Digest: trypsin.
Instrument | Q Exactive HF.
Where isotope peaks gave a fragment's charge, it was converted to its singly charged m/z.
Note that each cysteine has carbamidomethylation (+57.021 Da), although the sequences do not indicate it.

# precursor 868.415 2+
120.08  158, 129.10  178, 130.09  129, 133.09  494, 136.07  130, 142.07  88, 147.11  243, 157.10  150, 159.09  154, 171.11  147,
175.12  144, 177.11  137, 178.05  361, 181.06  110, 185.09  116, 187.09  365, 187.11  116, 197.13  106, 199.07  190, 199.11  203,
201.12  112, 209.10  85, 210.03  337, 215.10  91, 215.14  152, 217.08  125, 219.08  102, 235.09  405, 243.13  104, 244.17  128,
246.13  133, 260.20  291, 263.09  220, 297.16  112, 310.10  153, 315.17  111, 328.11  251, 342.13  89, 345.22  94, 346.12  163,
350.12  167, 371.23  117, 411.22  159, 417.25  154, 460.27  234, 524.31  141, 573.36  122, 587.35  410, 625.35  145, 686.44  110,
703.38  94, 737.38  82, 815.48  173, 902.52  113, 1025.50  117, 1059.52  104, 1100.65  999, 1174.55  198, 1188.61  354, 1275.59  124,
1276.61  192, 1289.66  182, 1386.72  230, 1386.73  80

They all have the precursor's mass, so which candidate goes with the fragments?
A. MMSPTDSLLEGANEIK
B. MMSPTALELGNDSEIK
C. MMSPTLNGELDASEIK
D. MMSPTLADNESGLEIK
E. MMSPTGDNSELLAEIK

Best fit: E
The number of matched b and y ions is 8 for A, 8 for B, 8 for C, 8 for D and 12 for E.

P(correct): 99%
Ions assigned:
* 129.10 = y1-H2O
* 130.09 = y1-NH3
* 147.11 = y1
* 235.09 = a2
* 260.20 = y2
* 263.09 = b2
* 350.12 = b3
* 371.23 = y3-H2O
* 460.27 = y4
* 573.36 = y5
* 686.44 = y6
* 737.38 = y14++
* 902.52 = y8
* 1188.61 = y11
* 1289.66 = y12
* 1386.72 = y13